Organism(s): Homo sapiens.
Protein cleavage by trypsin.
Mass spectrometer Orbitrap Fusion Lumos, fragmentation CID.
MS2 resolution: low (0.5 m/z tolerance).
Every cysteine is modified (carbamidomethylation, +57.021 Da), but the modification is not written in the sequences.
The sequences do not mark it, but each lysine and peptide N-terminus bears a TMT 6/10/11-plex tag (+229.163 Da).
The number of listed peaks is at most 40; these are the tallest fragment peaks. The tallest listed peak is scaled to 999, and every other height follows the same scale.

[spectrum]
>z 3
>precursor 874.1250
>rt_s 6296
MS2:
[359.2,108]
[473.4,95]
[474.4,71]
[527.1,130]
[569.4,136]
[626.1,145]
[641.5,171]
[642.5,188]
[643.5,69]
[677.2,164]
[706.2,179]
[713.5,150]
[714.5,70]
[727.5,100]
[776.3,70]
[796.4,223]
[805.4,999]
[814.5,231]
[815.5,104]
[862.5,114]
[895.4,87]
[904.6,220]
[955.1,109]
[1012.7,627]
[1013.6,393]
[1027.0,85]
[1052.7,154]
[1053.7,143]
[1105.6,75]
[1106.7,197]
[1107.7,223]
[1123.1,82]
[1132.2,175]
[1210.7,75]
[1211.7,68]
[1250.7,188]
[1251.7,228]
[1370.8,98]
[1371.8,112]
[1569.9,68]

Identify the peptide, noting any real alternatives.
QLQQSPTPTCPTPELGSPLPSR
Probability: 0.99
Other candidates: none close

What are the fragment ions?
mz,ion
359.2,y3
569.4,y5
713.5,y7
1052.7,y10
527.1,y10++
1250.7,y12
626.1,y12++
706.2,y13++
805.4,y15++
727.5,b4
814.5,b5
1012.7,b7
1210.7,b9
1370.8,b10
1027.0,b17++
714.5,y7 13C
815.5,b5 13C
1013.6,b7 13C
1211.7,b9 13C

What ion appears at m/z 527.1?
Identity of m/z 527.1: y10++ - the last 10 residues (PELGSPLPSR), charge 2+.